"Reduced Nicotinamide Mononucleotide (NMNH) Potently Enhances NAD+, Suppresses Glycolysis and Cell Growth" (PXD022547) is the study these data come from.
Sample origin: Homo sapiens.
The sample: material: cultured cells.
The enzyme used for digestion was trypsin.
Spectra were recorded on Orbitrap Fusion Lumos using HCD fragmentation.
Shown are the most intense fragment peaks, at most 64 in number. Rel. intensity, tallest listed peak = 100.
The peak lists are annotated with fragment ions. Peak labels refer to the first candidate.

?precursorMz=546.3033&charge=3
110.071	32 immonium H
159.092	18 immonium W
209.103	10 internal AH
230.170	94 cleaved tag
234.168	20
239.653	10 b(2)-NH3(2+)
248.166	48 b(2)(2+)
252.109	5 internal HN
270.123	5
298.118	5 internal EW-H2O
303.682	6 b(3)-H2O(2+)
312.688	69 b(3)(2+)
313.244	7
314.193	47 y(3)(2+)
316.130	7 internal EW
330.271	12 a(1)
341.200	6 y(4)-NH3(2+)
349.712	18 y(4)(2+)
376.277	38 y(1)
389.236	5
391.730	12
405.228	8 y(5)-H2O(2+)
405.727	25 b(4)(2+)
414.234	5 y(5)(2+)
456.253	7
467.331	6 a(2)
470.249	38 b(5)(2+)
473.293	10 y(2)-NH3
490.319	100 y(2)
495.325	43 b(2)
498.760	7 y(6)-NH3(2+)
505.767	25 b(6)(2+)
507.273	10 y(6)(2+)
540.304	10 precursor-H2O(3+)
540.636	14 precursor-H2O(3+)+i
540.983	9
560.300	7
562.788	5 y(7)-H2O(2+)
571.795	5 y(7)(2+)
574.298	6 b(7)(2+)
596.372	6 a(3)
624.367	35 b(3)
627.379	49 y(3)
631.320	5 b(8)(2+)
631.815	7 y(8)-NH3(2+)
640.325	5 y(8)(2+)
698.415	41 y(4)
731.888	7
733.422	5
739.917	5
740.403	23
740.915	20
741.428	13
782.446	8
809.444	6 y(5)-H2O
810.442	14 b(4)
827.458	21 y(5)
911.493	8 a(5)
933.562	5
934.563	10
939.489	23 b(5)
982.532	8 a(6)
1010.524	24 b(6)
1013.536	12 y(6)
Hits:
* (+229.16)-KHEWEAHNK(+229.16): 0.70
* K(+229.16)HEWEAHNK(+229.16): 0.25
Too few site-determining ions to place the modification firmly.
Protein: Spectrin beta chain, non-erythrocytic 1 (SPTBN1, Q01082); Organism: Homo sapiens; Neutral mass: 1635.888 Da